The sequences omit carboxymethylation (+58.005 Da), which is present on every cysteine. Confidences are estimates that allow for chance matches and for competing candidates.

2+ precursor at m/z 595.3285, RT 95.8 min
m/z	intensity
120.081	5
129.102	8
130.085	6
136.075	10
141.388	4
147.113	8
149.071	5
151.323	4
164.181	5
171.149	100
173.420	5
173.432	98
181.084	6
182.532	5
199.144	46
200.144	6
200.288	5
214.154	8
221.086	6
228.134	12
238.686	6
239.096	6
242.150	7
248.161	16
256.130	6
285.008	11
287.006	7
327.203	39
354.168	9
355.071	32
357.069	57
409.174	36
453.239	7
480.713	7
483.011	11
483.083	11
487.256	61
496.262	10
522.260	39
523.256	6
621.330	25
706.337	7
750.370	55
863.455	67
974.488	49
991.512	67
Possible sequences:
- VVQLEVLCTK [almost certain]
Elemental formula: C52H92N12O17S; Monoisotopic mass: 1188.6424 Da; Precursor mass error: +0.0 ppm; Intensity explained: 66%; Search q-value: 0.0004; Protein: 5'-nucleotidase (Nt5e, Q61503); Precursor neutral mass: 1188.642 Da; Stretches of unproven order: none
Ion assignments:
mz,ion
147.113,y1
248.161,y2
409.174,y3
522.260,y4
621.330,y5
750.370,y6
863.455,y7
991.512,y8
496.262,y8^2+
199.144,b2
327.203,b3
129.102,y1-H2O
130.085,y1-NH3
974.488,y8-NH3
487.256,y8-H2O^2+
171.149,a2
214.154,QL-CO internal
228.134,VQ internal
242.150,QL internal

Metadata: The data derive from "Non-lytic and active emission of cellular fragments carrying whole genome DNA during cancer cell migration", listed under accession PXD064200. This one is from Mus musculus. Digestion: trypsin. The experiment used Orbitrap Fusion as its mass spectrometer.